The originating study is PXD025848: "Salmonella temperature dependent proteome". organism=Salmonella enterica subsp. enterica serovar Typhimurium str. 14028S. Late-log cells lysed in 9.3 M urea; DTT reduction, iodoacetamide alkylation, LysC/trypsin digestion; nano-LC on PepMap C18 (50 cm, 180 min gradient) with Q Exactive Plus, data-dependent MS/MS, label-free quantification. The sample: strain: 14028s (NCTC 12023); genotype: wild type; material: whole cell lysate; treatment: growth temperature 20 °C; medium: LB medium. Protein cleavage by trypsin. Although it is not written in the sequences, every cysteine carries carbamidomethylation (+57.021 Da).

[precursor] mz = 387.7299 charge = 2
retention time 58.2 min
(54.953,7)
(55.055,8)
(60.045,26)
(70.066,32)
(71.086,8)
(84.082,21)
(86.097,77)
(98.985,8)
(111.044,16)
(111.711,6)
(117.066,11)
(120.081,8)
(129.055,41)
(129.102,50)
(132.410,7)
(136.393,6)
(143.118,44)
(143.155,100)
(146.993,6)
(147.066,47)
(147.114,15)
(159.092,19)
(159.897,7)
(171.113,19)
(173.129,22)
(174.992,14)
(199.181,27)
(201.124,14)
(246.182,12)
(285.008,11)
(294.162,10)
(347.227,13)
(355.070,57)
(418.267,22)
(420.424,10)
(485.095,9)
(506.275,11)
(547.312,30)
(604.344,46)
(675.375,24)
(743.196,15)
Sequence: VAWATVK (99%)
Molecular formula: C37H59N9O9
Share of listed intensity explained: 33%
Protein: Cation transport regulator (chaB, A0A0F6B265)
Location: 55-61
Species: Salmonella typhimurium
Labelled peaks:
147.114 → y1
246.182 → y2
347.227 → y3
418.267 → y4
604.344 → y5
675.375 → y6
171.113 → b2
129.102 → y1-H2O
201.124 → y4-NH3^2
294.162 → y5-NH3^2
143.118 → a2
84.082 → K-NH3 immonium
159.092 → W immonium